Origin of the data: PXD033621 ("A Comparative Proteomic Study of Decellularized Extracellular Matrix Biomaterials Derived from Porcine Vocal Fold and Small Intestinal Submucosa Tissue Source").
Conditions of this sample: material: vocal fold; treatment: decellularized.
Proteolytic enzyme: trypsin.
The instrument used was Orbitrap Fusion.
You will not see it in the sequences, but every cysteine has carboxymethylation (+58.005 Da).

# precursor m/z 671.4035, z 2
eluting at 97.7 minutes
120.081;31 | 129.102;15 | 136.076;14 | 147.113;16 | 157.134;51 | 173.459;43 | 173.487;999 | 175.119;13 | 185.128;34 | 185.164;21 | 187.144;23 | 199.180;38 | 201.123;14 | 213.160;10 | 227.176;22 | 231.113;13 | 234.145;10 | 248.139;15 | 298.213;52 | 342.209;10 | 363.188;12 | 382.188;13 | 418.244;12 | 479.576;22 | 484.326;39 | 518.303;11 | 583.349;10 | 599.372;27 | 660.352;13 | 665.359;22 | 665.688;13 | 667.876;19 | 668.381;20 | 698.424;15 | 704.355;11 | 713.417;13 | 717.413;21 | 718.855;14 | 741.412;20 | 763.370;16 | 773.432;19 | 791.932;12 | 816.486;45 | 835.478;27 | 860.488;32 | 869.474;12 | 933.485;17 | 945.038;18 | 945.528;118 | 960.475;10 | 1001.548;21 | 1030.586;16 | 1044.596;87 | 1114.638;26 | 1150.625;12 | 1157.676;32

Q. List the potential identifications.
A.
- ALLVEVQLLESK, very strong, 99%

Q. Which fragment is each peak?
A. 147.11 = y_1+ +K, 234.15 = y_2+ +S, 363.19 = y_3+ +E, 717.41 = y_6+ +QLL, 816.49 = y_7+ +V, 945.53 = y_8+ +E, 1044.60 = y_9+ +V, 1157.68 = y_10+ +L, 185.13 = b_2+ +AL, 298.21 = b_3+ +L, 129.10 = y_1-H2O+, 157.13 = a_2+

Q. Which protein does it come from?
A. 26S proteasome non-ATPase regulatory subunit 11 (A0A480K5T0), residues 174 to 185 (other genes whose proteins hold it: 11).

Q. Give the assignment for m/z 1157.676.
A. mz=1157.676; ion=y_10+; description=the last 10 residues (LVEVQLLESK), charge 1+

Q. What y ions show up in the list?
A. y1, y2, y3, y6, y7, y8, y9 and y10.